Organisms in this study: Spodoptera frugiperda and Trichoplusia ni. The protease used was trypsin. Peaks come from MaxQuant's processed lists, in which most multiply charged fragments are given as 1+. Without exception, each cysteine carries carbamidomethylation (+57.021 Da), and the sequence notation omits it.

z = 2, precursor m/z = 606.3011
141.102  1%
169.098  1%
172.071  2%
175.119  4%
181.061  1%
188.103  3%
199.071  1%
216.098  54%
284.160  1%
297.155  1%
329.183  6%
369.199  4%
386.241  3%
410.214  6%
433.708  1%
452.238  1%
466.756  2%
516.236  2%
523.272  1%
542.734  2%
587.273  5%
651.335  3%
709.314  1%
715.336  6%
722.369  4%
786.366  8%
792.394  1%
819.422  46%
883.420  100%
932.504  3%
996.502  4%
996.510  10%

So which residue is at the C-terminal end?
It is arginine (R).

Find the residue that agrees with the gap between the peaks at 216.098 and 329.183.
The gap amounts to 113.085; the matching residue is leucine or isoleucine (L/I) at residue mass 113.084.

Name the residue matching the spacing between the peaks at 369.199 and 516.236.
Observed 147.037, residue mass 147.035, matched to methionine (M) with oxidation.

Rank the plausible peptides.
TNLPAQAM[+15.9949]GHR (prob. 99%)

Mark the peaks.
141.102: int(PA-CO) | 169.098: int(PA) | 175.119: y1 | 188.103: a2 | 199.071: b2-NH3 | 216.098: b2 | 297.155: int(PAQ) | 329.183: b3 | 369.199: y3 | 452.238: y4-CH4SO | 516.236: y4 | 523.272: y5-CH4SO | 587.273: y5 | 651.335: y6-CH4SO | 715.336: y6 | 722.369: y7-CH4SO | 786.366: y7 | 819.422: y8-CH4SO | 883.420: y8 | 932.504: y9-CH4SO | 996.502: y9

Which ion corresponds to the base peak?
m/z 883.420, ion y8, the last 8 residues (PAQAMGHR), charge 1+.

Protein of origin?
Large ribosomal subunit protein eL33 (LOC113493012, A0A7E5VE68, Trichoplusia ni), residues 139 to 149.